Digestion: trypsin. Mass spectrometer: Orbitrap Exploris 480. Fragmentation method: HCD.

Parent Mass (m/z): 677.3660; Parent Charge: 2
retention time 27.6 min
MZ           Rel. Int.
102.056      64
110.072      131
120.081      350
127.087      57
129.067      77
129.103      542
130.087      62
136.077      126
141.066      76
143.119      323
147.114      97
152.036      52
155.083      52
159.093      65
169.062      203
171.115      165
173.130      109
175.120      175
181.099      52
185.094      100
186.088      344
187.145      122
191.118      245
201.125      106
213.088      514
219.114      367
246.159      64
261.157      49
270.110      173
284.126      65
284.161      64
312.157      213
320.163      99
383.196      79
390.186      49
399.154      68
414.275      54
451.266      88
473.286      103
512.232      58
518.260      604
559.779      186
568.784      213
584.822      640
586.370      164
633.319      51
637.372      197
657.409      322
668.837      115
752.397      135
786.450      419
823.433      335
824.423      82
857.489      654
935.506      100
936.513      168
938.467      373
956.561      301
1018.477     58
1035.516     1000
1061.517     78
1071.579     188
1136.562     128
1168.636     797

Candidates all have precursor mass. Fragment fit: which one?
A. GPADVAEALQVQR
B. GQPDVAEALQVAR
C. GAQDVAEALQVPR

Best fit: B
b and y ions matched in the spectrum: 3 for A, 12 for B and 2 for C.

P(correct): 0.99
Interpreted peaks: y1 = 175.12, y2 = 246.16, y4 = 473.29, y5 = 586.37, y6 = 657.41, y7 = 786.45, y8 = 857.49, y9 = 956.56, y10 = 1071.58, y11 = 1168.64, y11 2+ = 584.82, b2 = 186.09, b2-NH3 = 169.06, int PDV = 312.16, int PDVA = 383.20, imm. E = 102.06
Likely interfering peptide: AFTPDADSVIYR, charge 2, m/z 677.84; its peaks: b2 = 219.11, b3 = 320.16, y3 = 451.27, y5 = 637.37, y6 = 752.40, y7 = 823.43, y8 = 938.47, y9 = 1035.52, y10 = 1136.56